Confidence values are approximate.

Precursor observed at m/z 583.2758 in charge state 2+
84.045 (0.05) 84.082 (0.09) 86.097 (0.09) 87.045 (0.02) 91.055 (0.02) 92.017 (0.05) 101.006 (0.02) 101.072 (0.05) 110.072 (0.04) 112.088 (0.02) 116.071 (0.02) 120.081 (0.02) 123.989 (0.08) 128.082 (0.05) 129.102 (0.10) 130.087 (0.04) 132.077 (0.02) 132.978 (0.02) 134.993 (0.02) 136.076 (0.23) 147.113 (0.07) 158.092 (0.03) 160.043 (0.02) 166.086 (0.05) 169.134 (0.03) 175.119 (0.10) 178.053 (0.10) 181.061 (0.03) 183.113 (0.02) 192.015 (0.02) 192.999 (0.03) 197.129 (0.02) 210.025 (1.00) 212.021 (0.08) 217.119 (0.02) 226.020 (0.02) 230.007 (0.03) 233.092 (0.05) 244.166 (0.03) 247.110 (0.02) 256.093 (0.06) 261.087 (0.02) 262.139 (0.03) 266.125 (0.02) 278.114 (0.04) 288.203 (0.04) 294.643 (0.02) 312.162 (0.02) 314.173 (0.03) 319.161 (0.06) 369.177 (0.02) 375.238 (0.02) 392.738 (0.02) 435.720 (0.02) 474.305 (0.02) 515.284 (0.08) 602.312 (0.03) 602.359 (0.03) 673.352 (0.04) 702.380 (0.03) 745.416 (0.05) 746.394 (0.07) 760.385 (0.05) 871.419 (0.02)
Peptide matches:
- YNQSASPVGDK 0.90
Molecular formula: C49H76N14O19
Error: -3.5 ppm
Cleavages seen: 8 of 10
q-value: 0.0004
Taxon: Mycolicibacterium smegmatis
Precursor neutral mass: 1164.537 Da
Stretches of unproven order: Y1-N2, P7-V8
Fragment assignments:
147.113: y1
262.139: y2
319.161: y3
515.284: y5
602.312: y6
673.352: y7
760.385: y8
278.114: b2
129.102: y1-H2O
130.087: y1-NH3
871.419: y9-NH3
435.720: y9-H2O(2+)
261.087: b2-NH3
84.045: imm Q-NH3
84.082: imm K-NH3
101.072: imm Q
136.076: imm Y

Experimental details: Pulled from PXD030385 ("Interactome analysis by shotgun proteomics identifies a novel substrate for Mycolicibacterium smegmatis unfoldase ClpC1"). The sample originates from Mycolicibacterium smegmatis MC2 155. Recorded for this sample: strain: MC2155; treatment: anti-FLAG co-immunoprecipitation. Digested with trypsin. Instrument for these spectra: Q Exactive.